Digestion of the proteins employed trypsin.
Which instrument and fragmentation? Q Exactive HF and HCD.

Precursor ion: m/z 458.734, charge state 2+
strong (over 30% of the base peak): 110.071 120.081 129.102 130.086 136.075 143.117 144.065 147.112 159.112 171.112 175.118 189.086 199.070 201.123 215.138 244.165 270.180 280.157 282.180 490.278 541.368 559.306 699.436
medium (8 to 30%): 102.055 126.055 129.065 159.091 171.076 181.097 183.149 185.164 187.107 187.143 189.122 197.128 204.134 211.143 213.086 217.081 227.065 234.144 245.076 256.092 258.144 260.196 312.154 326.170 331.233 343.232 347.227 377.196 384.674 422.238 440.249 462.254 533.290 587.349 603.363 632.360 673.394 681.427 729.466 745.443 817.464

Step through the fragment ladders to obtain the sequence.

A precursor at m/z 458.734 with charge 2+ means a neutral mass of 915.453 Da.

The y-ion series, read from the C-terminus, with a start of 19.018 (water plus a proton):
y1 147.112: +128.094 = K
y2 234.144: +87.032 = S
y3 347.227: +113.083 = L/I
y4 462.254: +115.027 = D
y5 559.306: +97.052 = P
Delta mass, final y ion to intact peptide (MH+): 357.15 = residues not identified by this step

Reading, N- to C-terminus: [357.15 Da]PDLSK (unresolved stretches are given as masses). Leu and Ile weigh the same, so both are written L.

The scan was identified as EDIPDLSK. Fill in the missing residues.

EDI weighs 357.154, for the gap of 357.15.
Calculated mass 915.455 Da; observed 915.453 Da.

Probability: 99%
Annotation: y1 (147.11), y2 (234.14), y3 (347.23), y4 (462.25), y5 (559.31), y5++ (280.16), b2 (245.08), y1-H2O (129.10), y1-NH3 (130.09), b2-H2O (227.07), a1 (102.06), a2 (217.08), internal-DIP (326.17)